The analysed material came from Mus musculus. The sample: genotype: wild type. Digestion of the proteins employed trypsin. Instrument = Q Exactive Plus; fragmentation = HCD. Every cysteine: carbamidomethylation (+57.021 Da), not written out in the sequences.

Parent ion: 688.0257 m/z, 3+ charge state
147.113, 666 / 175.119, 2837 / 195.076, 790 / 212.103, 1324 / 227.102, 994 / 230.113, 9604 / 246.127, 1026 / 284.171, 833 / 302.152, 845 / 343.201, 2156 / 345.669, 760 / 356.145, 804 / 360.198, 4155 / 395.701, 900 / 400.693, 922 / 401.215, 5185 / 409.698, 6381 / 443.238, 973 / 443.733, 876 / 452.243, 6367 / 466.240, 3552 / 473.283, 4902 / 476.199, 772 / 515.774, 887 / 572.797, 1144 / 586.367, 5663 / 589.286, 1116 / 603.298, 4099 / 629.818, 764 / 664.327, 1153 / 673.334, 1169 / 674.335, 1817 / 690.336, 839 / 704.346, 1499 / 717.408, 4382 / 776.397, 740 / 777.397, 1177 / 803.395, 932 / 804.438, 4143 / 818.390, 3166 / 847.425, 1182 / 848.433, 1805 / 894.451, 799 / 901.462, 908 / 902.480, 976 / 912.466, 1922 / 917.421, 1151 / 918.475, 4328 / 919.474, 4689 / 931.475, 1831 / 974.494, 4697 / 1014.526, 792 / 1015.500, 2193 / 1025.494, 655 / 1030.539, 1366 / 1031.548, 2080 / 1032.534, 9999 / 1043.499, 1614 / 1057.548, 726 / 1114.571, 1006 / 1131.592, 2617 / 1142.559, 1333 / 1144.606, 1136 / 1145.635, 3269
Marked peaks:
175.119 → y1
360.198 → y3
473.283 → y4
586.367 → y5
717.408 → y6
804.438 → y7
918.475 → y8
1032.534 → y9
1131.592 → y10
230.113 → b3
343.201 → b4
704.346 → b7
818.390 → b8
409.698 → b8^2
931.475 → b9
466.240 → b9^2
1030.539 → b10
515.774 → b10^2
572.797 → b11^2
629.818 → b12^2
673.334 → b13^2
901.462 → y8-NH3
1015.500 → y9-NH3
1114.571 → y10-NH3
212.103 → b3-H2O
400.693 → b8-H2O^2
664.327 → b13-H2O^2
476.199 → internal SHHN
919.474 → y8 13C
Sequence: GATLSHHNIVNNSMLIGQR
Certainty: very strong
Modifications: none | Molecular formula: C86H144N30O27S | Calculated mass: 2061.0538 Da | Precursor error: +0.7 ppm | Bonds covered: 13 of 18 | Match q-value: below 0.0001